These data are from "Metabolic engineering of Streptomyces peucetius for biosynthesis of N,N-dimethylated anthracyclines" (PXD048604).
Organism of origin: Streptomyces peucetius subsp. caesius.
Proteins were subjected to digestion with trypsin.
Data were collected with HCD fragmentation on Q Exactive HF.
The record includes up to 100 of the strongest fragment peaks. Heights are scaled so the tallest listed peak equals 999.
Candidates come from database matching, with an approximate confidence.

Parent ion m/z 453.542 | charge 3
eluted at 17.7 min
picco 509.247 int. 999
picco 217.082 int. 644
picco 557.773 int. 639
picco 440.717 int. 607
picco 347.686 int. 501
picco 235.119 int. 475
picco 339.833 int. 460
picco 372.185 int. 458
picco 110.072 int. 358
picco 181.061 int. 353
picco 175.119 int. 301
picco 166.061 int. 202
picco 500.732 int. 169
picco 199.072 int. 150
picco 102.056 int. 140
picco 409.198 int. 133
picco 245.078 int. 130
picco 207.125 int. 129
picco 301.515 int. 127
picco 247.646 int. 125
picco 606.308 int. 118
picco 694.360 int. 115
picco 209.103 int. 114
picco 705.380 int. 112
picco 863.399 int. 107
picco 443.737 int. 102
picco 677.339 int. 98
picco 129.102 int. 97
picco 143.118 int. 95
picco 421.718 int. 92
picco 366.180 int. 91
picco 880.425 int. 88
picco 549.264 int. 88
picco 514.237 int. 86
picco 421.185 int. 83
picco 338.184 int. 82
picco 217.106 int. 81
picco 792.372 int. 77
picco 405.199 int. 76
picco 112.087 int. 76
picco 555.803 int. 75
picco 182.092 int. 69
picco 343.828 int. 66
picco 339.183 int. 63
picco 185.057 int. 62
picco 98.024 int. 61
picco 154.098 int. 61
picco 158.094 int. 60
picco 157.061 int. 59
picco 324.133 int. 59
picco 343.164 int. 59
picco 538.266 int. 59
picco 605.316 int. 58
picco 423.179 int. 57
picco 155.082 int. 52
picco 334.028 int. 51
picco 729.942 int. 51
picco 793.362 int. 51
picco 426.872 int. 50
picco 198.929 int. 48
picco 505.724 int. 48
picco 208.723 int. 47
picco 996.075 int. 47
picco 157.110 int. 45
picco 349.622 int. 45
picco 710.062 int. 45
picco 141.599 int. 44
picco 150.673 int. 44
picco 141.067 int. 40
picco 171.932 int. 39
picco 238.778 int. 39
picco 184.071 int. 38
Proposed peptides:
1. DEPHADAERYR | 0.99
Mods: none
Theoretical neutral mass: 1357.6011 Da
Explained intensity: 68%
Bond coverage: 8 of 10
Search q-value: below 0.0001
Protein match: Pup--protein ligase (pafA, A0ABY6I4L8)
Location: 194-204
Species: Streptomyces peucetius
Measured neutral mass: 1357.604 Da
Fragment ions:
  509.247 y8²⁺
  217.082 a2
  557.773 y9²⁺
  440.717 y7²⁺
  347.686 y5²⁺
  235.119 internal PH
  339.833 y8³⁺
  372.185 y9³⁺
  110.072 immonium H
  175.119 y1
  500.732 y8-NH3²⁺
  102.056 immonium E
  245.078 b2
  207.125 internal PH-CO
  247.646 y3²⁺
  694.360 y5
  209.103 internal HA
  863.399 y7-NH3
  677.339 y5-NH3
  880.425 y7
  549.264 y9-NH3²⁺
  421.185 internal PHAD
  338.184 y2
  405.199 y6²⁺
  112.087 immonium R-NH3
  158.094 y1-NH3
  324.133 internal HAD
  605.316 y4-H2O
  157.110 y1-H2O